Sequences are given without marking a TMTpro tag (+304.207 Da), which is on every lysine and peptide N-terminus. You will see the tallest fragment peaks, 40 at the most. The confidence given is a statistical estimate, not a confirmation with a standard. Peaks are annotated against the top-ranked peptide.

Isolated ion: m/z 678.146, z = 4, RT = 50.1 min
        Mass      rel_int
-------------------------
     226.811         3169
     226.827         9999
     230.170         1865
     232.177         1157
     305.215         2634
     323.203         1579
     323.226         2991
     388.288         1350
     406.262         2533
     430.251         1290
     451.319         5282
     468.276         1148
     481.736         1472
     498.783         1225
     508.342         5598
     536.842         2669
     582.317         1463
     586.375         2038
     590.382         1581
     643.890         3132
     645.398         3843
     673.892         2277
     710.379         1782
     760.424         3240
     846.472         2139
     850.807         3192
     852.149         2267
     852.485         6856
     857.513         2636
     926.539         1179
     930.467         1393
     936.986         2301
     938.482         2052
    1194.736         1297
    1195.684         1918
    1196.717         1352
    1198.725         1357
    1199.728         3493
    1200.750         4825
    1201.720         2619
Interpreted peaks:
ion	m/z
y1 +K	451.319
y2 +G	508.342
y3 +H	645.398
y3++	323.203
y4 +D	760.424
y5++ +V	430.251
y6++ +H	498.783
b1 +T	406.262
b4++ +KPH	536.842
b5++ +V	586.375
b6++ +N(deam)	643.890
b11++	857.513
precursor-NH3++++	673.892
tag ion	305.215
What it could be:
#1 TKPHVN(deam)VGTIGHVDHGK (very strong)
Bonds covered: 10 of 16; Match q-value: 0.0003

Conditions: The proteins underwent trypsin digestion. Tandem mass spectra were obtained on Orbitrap Fusion Lumos.